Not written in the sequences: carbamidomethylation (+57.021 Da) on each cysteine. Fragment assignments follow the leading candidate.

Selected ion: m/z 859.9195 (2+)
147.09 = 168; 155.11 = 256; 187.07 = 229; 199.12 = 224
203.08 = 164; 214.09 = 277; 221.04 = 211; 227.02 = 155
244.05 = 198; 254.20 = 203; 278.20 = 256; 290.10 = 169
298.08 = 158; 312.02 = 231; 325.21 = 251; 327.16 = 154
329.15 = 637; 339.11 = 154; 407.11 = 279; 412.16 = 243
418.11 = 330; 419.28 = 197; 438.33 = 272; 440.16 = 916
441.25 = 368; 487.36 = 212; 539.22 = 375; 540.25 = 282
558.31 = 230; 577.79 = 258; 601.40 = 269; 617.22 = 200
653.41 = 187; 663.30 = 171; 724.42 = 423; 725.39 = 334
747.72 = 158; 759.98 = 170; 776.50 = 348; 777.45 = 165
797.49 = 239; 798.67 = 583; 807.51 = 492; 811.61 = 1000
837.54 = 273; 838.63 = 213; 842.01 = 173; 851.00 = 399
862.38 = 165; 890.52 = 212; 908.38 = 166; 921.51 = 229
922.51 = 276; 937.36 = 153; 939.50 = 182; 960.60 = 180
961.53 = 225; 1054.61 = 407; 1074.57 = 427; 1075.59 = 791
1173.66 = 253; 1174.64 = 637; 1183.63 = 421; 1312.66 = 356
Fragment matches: 155.11 [y1], 254.20 [y2], 325.21 [y3], 438.33 [y4], 601.40 [y5], 811.61 [y7], 939.50 [y8], 1054.61 [y9], 1183.63 [y10], 1312.66 [y11], 221.04 [b2], 278.20 [b3], 407.11 [b4], 908.38 [b8], 203.08 [b2-H2O], 851.00 [precursor-H2O 2+]
Top hit: YGGEEEDQPIYLAVK[+8.0142]
Confidence in the match: almost certain
Calculated monoisotopic mass: 1717.8290 Da | Share of listed intensity explained: 27% | Bonds covered: 12 of 14 | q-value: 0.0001 | Species: Homo sapiens | Residues the ladder does not order: Y1-G2, P9-I10

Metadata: Sample organism: Homo sapiens. Sample details: strain: HEK293 Flp-In T-REx; material: whole cell lysate; medium: SILAC DMEM high glucose with 10% dialyzed FBS; time: 72 h after siRNA transfection; silac mix: TRABD siRNA versus non-targeting siRNA. Proteins were subjected to digestion with trypsin. Note that the data were acquired on Orbitrap Ascend with HCD fragmentation. Fragments were measured at unit resolution, so match them within 0.5 m/z.